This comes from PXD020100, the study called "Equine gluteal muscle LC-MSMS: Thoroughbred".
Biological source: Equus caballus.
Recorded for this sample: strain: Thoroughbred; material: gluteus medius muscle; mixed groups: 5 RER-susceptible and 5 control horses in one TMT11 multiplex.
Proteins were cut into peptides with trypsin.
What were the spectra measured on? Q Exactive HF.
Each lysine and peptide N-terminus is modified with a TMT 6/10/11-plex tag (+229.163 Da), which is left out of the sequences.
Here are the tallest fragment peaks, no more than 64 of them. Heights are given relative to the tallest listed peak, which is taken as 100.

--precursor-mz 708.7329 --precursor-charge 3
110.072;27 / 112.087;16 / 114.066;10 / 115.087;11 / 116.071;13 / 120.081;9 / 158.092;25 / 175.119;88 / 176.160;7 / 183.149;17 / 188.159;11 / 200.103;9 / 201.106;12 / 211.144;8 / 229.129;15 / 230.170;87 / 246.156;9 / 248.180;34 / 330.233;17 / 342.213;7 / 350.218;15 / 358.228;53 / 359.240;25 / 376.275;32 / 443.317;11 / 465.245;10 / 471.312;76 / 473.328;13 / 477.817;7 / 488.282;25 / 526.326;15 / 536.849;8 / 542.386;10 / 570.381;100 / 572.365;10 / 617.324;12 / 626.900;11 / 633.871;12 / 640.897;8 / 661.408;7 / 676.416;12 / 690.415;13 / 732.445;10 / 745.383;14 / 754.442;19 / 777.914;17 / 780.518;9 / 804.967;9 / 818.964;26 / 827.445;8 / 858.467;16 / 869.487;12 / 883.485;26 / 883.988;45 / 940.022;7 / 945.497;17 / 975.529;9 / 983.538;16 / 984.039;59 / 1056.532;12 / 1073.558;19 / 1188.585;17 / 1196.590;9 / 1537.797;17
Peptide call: QLVPIRDQSLQEELAR [0.99]
PTMs: only the fixed ones | Chemical formula: C89[13C]4H159N26[15N]O29 | Matched intensity: 70% | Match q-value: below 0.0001 | Protein: F-actin cross-linking protein (ACTN2, F6R1M6) | Residues: 616-631 | Residues whose order the peaks leave open: P4-I5
Fragment annotation:
* 570.381 = b(3)
* 175.119 = y(1)
* 230.170 = intact tag
* 471.312 = b(2)
* 358.228 = b(1)
* 883.988 = y(15)++
* 818.964 = b(12)++
* 883.485 = b(13)++
* 488.282 = y(4)
* 158.092 = y(1)-NH3
* 359.240 = y(3)
* 754.442 = b(11)++
* 1073.558 = y(9)
* 945.497 = y(8)
* 183.149 = internal PI-CO
* 1537.797 = y(13)-NH3
* 1188.585 = y(10)
* 330.233 = a(1)
* 777.914 = y(13)++
* 858.467 = y(7)
* 112.087 = immonium R-NH3
* 229.129 = y(2)-NH3
* 526.326 = b(7)++
* 745.383 = y(6)
* 690.415 = b(10)++
* 633.871 = b(9)++
* 1056.532 = y(9)-NH3
* 617.324 = y(5)
* 443.317 = a(2)
* 542.386 = a(3)
* 246.156 = y(2)
* 780.518 = b(5)
* 827.445 = y(14)++
* 211.144 = internal PI
* 342.213 = y(3)-NH3
* 940.022 = b(14)++